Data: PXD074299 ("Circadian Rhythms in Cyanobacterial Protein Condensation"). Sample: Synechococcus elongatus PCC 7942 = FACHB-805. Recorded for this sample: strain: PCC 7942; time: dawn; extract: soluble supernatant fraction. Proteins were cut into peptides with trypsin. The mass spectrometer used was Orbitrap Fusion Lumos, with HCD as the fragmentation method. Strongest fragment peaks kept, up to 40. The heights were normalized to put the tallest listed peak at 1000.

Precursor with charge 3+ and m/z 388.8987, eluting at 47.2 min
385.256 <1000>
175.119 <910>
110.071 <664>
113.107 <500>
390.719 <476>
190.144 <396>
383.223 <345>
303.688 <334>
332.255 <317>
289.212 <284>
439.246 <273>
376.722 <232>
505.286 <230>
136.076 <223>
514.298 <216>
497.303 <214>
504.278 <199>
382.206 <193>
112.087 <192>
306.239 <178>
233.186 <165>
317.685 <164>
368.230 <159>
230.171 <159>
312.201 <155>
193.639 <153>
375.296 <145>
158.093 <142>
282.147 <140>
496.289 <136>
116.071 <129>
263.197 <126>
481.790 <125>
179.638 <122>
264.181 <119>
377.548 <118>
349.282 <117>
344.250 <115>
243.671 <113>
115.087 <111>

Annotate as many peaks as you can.
175.119 y1, 385.256 y3, 514.298 y4, 193.639 b1(2+), 390.719 b4(2+), 439.246 b5(2+), 158.093 y1-17, 368.230 y3-17, 496.289 y4-18, 317.685 b3-17(2+), 382.206 b4-17(2+), 383.223 parent-17(3+), 110.071 immonium H, 112.087 immonium R-17, 230.171 intact tag

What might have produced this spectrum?
1. (+229.16)-RHQEPLR, 99%